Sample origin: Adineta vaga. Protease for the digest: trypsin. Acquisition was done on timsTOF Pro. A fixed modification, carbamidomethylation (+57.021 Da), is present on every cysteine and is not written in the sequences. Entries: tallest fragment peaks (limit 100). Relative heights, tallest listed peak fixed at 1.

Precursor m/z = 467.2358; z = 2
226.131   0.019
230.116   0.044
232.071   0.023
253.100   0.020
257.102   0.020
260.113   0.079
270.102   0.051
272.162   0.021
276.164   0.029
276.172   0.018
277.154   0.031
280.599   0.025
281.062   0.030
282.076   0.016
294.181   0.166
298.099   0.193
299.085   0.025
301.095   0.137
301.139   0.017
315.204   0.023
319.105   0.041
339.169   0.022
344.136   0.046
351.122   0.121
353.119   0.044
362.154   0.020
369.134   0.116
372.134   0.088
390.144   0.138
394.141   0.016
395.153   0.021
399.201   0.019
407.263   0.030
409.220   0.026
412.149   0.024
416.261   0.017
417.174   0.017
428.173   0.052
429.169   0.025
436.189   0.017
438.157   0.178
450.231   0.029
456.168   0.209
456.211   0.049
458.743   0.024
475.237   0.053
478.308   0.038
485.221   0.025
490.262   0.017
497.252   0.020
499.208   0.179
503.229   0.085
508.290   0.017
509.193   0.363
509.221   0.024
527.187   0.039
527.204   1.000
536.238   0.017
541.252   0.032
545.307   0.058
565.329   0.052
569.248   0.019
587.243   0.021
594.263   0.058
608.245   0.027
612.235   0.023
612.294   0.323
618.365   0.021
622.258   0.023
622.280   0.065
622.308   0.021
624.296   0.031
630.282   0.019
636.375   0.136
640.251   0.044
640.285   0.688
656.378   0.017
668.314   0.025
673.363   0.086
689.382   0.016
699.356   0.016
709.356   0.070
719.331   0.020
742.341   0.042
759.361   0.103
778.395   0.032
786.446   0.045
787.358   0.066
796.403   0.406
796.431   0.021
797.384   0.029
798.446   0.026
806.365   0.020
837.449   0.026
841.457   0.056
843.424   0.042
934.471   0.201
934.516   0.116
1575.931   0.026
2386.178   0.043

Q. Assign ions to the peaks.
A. y2 = 294.181, y3 = 407.263, y4 = 478.308, y5 = 565.329, y6 = 636.375, y7 = 796.403, b2 = 298.099, b3 = 369.134, b4 = 456.168, b5 = 527.204, b6 = 640.285, b7 = 787.358, y2-H2O = 276.172, y2-NH3 = 277.154, y6-H2O = 618.365, y7-H2O = 778.395, b3-H2O = 351.122, b4-H2O = 438.157, b5-H2O = 509.193, b6-H2O = 622.280, a2 = 270.102, a4 = 428.173, a5 = 499.208, a6 = 612.294, a7 = 759.361, int(ASA) = 230.116, int(SAI) = 272.162, int(CAS-H2O) = 301.095, int(CAS) = 319.105, int(CASA) = 390.144

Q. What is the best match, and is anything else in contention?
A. HCASAIFK
Match confidence: 99%

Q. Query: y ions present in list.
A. y2, y3, y4, y5, y6 and y7.

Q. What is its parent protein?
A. Armadillo repeat-containing protein 4 (EDS130_LOCUS11437, A0A814BWG4, Adineta ricciae), residues 362 to 369; the same sequence is also encoded elsewhere (other genes: 17).